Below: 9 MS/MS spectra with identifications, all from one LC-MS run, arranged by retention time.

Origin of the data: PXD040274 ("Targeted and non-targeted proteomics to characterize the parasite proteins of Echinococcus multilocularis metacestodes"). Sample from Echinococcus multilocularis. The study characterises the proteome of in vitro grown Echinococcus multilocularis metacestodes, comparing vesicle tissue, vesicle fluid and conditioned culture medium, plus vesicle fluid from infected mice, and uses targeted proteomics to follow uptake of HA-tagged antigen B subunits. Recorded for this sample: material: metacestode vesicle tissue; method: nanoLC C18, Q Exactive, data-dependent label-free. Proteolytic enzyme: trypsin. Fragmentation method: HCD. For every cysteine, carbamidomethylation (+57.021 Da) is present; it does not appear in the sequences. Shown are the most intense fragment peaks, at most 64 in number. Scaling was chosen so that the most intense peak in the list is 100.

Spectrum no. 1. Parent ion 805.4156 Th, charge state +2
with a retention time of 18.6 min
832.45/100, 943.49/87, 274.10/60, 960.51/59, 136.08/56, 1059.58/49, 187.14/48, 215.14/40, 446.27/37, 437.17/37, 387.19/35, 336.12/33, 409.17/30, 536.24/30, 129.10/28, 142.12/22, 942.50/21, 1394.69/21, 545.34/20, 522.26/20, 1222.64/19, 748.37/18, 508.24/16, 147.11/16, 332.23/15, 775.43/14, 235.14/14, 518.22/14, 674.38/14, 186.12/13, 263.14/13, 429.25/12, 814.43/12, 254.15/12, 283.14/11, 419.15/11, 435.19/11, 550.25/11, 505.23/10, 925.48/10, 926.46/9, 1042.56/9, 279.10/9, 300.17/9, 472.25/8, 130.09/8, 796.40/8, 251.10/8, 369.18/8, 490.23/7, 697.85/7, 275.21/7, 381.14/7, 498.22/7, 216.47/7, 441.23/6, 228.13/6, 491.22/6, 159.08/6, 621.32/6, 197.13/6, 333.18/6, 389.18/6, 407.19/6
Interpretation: ITGDYVQGTEVNGKK picked at isotope +1
Estimated probability: 99%
Peak assignments:
147.11: y1
275.21: y2
332.23: y3
446.27: y4
545.34: y5
674.38: y6
775.43: y7
832.45: y8
960.51: y9
1059.58: y10
1222.64: y11
1394.69: y13
697.85: y13 2+
748.37: y14 2+
215.14: b2
387.19: b4
550.25: b5
129.10: y1-H2O
130.09: y1-NH3
429.25: y4-NH3
942.50: y9-H2O
943.49: y9-NH3
472.25: y9-NH3 2+
197.13: b2-H2O
254.15: b3-H2O
369.18: b4-H2O
187.14: a2
522.26: a5
796.40: precursor-NH3 2+
159.08: int(TG)
186.12: int(GK)
228.13: int(VQ)
235.14: int(YV-CO)
251.10: int(DY-CO)
263.14: int(YV)
274.10: int(TGD)
279.10: int(DY)
300.17: int(NGK)
336.12: int(GDY)
435.19: int(GDYV)
437.17: int(TGDY)
136.08: Imm-Y

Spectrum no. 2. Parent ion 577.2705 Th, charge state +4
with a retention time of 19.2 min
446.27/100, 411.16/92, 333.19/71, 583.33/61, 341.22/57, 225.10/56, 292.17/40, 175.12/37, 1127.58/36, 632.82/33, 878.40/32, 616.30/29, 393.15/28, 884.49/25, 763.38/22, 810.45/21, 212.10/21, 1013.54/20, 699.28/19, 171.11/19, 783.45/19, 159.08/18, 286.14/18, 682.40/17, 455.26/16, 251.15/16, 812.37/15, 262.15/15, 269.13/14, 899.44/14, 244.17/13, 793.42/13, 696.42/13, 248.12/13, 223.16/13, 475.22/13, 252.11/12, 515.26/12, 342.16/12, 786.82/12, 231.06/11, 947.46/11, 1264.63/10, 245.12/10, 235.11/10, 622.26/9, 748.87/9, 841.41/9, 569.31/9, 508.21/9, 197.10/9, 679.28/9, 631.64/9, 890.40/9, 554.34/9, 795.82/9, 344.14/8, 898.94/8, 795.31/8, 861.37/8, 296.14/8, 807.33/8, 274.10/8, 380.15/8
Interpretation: HSADPNGQTMHNETSLHLASR picked at isotope +3
Estimated probability: 98%
Peak assignments:
175.12: y1
262.15: y2
333.19: y3
446.27: y4
583.33: y5
292.17: y5 2+
696.42: y6
783.45: y7
884.49: y8
1013.54: y9
1127.58: y10
1264.63: y11
632.82: y11 2+
748.87: y13 2+
841.41: y15 2+
631.64: y17 3+
225.10: b2
296.14: b3
411.16: b4
508.21: b5
622.26: b6
679.28: b7
245.12: y2-NH3
393.15: b4-H2O
795.82: b15-NH3 2+
197.10: a2
159.08: int(SA)
212.10: int(PN)
223.16: int(LH-CO)
251.15: int(LH)
252.11: int(HN)
274.10: int(SAD)

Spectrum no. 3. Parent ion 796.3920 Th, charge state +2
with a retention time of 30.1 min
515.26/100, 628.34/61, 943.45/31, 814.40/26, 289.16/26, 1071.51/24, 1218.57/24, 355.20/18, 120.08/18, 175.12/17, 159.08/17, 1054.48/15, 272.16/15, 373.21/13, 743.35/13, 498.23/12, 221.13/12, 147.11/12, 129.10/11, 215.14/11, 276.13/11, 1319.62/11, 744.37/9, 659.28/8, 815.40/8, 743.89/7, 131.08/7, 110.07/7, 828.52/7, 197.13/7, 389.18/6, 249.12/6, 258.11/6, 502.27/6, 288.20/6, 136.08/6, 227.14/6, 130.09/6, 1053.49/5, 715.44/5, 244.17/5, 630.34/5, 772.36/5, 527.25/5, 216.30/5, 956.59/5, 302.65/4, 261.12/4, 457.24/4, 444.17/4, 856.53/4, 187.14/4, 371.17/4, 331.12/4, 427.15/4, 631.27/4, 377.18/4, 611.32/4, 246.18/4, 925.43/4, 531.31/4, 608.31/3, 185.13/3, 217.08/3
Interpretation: SALTFQEADIPENR picked at isotope +1
Estimated probability: 99%
Peak assignments:
175.12: y1
289.16: y2
515.26: y4
628.34: y5
814.40: y7
943.45: y8
1071.51: y9
1218.57: y10
1319.62: y11
159.08: b2
272.16: b3
373.21: b4
498.23: y4-NH3
611.32: y5-NH3
925.43: y8-H2O
1053.49: y9-H2O
1054.48: y9-NH3
527.25: y9-H2O 2+
355.20: b4-H2O
502.27: b5-H2O
131.08: a2
244.17: a3
185.13: int(AL)
187.14: int(LT-CO)
197.13: int(LT-H2O)
215.14: int(LT)
221.13: int(TF-CO)
249.12: int(TF)
258.11: int(QE)
276.13: int(FQ)
377.18: int(TFQ)
444.17: int(QEAD)
120.08: Imm-F

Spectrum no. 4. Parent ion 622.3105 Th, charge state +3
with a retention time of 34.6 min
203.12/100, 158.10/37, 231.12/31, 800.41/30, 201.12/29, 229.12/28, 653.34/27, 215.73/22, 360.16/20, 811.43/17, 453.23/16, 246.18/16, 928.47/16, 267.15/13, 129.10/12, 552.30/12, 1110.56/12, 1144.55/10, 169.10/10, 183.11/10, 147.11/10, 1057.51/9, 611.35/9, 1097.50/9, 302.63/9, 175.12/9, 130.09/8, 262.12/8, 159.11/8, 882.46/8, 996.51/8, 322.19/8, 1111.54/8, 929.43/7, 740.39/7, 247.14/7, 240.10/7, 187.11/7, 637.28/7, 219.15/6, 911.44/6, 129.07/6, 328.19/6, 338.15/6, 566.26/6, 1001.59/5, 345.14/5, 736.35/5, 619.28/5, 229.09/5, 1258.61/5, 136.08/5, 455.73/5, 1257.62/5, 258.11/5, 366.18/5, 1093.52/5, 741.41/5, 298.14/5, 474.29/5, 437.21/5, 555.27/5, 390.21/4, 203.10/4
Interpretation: MVEVFFNNAAEHVEVK picked at isotope +2
Estimated probability: 99%
Peak assignments:
147.11: y1
246.18: y2
474.29: y4
611.35: y5
740.39: y6
811.43: y7
882.46: y8
996.51: y9
1110.56: y10
1257.62: y11
231.12: b2
360.16: b3
129.10: y1-H2O
130.09: y1-NH3
1093.52: y10-NH3
736.35: b13-NH3 2+
203.12: a2
328.19: int(VEV)
338.15: int(AEH)
366.18: int(EHV)
437.21: int(AEHV)

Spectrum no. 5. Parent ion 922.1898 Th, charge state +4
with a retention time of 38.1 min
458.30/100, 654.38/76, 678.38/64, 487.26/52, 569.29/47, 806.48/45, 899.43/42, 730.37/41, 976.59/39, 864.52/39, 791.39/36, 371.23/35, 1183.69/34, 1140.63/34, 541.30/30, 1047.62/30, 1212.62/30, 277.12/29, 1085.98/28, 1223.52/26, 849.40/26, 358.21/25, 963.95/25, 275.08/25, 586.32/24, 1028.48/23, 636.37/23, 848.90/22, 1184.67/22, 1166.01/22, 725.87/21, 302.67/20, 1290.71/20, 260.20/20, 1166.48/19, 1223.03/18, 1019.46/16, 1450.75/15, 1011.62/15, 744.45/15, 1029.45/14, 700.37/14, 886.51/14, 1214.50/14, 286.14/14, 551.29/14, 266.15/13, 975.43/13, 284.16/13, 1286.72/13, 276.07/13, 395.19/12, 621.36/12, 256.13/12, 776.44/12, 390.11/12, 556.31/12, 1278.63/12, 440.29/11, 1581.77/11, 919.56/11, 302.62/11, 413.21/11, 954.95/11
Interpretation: IKEPSVPLFEVNCDEETDMCNEAGIKGYPTLK picked at isotope +2
Estimated probability: 95%
Peak assignments:
260.20: y2
458.30: y4
621.36: y5
678.38: y6
806.48: y7
919.56: y8
976.59: y9
1047.62: y10
1290.71: y12
1450.75: y13
725.87: y13 2+
1581.77: y14
791.39: y14 2+
848.90: y15 2+
899.43: y16 2+
963.95: y17 2+
1028.48: y18 2+
1085.98: y19 2+
1166.01: y20 2+
1223.03: y21 2+
371.23: b3
654.38: b6
864.52: b8
1140.63: b10
440.29: y4-H2O
302.67: y5-NH3 2+
954.95: y17-H2O 2+
1019.46: y18-H2O 2+
1214.50: y21-NH3 2+
636.37: b6-H2O
266.15: int(PSV-H2O)
275.08: int(NC)
276.07: int(CD)
277.12: int(FE)
284.16: int(PSV)
358.21: int(PLF)
390.11: int(NCD)
413.21: int(EPSV)
487.26: int(PLFE)
586.32: int(PLFEV)
700.37: int(PLFEVN)
849.40: y15 2+ M+1

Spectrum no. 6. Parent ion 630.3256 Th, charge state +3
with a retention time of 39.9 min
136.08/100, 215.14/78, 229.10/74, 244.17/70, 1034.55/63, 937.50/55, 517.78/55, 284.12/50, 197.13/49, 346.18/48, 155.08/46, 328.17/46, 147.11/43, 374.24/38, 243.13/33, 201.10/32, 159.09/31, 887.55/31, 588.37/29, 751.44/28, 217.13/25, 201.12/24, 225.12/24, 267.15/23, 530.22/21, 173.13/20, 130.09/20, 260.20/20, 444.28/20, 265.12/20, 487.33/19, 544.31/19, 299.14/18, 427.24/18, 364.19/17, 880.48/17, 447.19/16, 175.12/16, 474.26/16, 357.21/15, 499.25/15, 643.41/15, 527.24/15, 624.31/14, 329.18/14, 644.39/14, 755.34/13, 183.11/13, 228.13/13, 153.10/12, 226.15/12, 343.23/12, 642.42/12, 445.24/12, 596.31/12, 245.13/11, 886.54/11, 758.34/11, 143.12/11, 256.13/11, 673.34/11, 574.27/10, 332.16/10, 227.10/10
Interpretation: VTYYPMVPGEYTINLK picked at isotope +1
Estimated probability: 99%
Peak assignments:
147.11: y1
260.20: y2
374.24: y3
487.33: y4
244.17: y4 2+
588.37: y5
751.44: y6
880.48: y7
937.50: y8
1034.55: y9
517.78: y9 2+
201.12: b2
364.19: b3
624.31: b5
755.34: b6
130.09: y1-NH3
357.21: y3-NH3
183.11: b2-H2O
346.18: b3-H2O
173.13: a2
596.31: a5
155.08: int(PG)
197.13: int(VP)
201.10: int(PM-CO)
215.14: int(TI)
228.13: int(IN)
229.10: int(PM)
265.12: int(TY)
284.12: int(PGE)
328.17: int(PMV)
329.18: int(TIN)
447.19: int(PGEY)
136.08: Imm-Y

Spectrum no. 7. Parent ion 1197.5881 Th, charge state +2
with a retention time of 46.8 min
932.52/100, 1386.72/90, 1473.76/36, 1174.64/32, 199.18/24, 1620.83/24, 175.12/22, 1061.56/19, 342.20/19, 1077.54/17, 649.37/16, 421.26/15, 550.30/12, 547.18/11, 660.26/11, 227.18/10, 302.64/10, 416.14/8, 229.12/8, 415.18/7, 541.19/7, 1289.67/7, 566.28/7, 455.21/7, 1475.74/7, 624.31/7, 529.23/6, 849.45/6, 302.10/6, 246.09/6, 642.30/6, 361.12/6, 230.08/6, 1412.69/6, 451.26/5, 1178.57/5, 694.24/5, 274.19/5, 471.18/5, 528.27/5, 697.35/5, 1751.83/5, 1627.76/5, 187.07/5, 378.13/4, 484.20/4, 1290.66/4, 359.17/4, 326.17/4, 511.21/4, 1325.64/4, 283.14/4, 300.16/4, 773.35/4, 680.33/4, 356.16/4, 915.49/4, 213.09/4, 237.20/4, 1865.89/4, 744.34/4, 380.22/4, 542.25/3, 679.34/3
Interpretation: LIDADGGMFSPDLEPSVVEFVR picked at isotope +1
Estimated probability: 99%
Peak assignments:
175.12: y1
274.19: y2
421.26: y3
550.30: y4
649.37: y5
932.52: y8
1061.56: y9
1174.64: y10
1289.67: y11
1386.72: y12
1473.76: y13
1620.83: y14
227.18: b2
342.20: b3
528.27: b5
773.35: b8
915.49: y8-NH3
199.18: a2
187.07: int(DA)
213.09: int(PD)
229.12: int(ID)
230.08: int(DGG)
246.09: int(GGM)
300.16: int(IDA)
302.10: int(DAD)
326.17: int(PDL)
361.12: int(DGGM)
415.18: int(IDAD)
455.21: int(PDLE)

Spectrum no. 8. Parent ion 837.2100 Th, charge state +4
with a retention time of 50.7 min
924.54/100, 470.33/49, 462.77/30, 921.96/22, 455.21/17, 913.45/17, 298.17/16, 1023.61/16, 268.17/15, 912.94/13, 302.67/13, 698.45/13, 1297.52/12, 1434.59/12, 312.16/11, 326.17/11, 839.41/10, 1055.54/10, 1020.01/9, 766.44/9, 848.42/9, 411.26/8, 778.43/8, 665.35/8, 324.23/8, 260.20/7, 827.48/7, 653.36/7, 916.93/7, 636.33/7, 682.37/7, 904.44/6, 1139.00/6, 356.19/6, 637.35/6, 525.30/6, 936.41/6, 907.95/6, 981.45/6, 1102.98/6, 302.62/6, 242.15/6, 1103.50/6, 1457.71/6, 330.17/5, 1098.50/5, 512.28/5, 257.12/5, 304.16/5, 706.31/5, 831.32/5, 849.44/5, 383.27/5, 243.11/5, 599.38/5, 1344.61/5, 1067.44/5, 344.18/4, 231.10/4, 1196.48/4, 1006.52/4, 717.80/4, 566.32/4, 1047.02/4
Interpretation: SPLINQIFVDGDAHSTFPVALVVPEVEPLLK picked at isotope +1
Estimated probability: 99%
Peak assignments:
260.20: y2
470.33: y4
599.38: y5
698.45: y6
827.48: y7
924.54: y8
462.77: y8 2+
1023.61: y9
778.43: y22 3+
298.17: b3
411.26: b4
525.30: b5
653.36: b6
766.44: b7
848.42: b16 2+
921.96: b17 2+
1020.01: b19 2+
1055.54: b20 2+
636.33: b6-NH3
839.41: b16-H2O 2+
912.94: b17-H2O 2+
913.45: b17-NH3 2+
1047.02: b20-NH3 2+
383.27: a4
242.15: int(QI)
243.11: int(NQ)
268.17: int(PVA)
324.23: int(PLI)
326.17: int(VPE)
356.19: int(INQ)
455.21: int(PEVE)
665.35: int(PEVEPL)

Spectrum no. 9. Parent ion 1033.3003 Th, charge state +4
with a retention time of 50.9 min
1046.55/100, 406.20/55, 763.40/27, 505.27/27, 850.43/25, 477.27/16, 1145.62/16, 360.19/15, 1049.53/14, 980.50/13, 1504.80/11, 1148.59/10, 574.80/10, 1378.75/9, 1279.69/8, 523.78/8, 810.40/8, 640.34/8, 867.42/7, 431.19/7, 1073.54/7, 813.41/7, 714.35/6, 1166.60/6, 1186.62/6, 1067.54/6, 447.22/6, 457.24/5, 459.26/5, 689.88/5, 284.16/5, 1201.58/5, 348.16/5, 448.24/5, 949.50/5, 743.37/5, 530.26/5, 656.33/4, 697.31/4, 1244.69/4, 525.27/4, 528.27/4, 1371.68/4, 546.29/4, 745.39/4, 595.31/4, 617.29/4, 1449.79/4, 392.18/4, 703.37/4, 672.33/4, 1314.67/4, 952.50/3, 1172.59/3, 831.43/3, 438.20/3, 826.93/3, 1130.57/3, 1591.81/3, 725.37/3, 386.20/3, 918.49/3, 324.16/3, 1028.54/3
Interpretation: IEYVPPENSTALGISVLVAGSQIAQSPYVVPVSPAFDVSK picked at isotope +1
Estimated probability: 90%
Peak assignments:
448.24: y4
595.31: y5
763.40: y7
850.43: y8
949.50: y9
1046.55: y10
523.78: y10 2+
1145.62: y11
1244.69: y12
1504.80: y14
952.50: y18 2+
1279.69: y25 2+
406.20: b3
505.27: b4
1201.58: b11
1314.67: b12
1371.68: b13
745.39: y7-H2O
810.40: b7-H2O
477.27: a4
1028.54: precursor-H2O 4+
284.16: int(PVS)
324.16: int(PPE)
348.16: int(SPY)
360.19: int(YVP)
386.20: int(GSQI)
392.18: int(EYV)
431.19: int(PAFD)
438.20: int(PPEN)
447.22: int(SPYV)
457.24: int(YVPP)
459.26: int(PYVV)
530.26: int(PAFDV)
617.29: int(PAFDVS)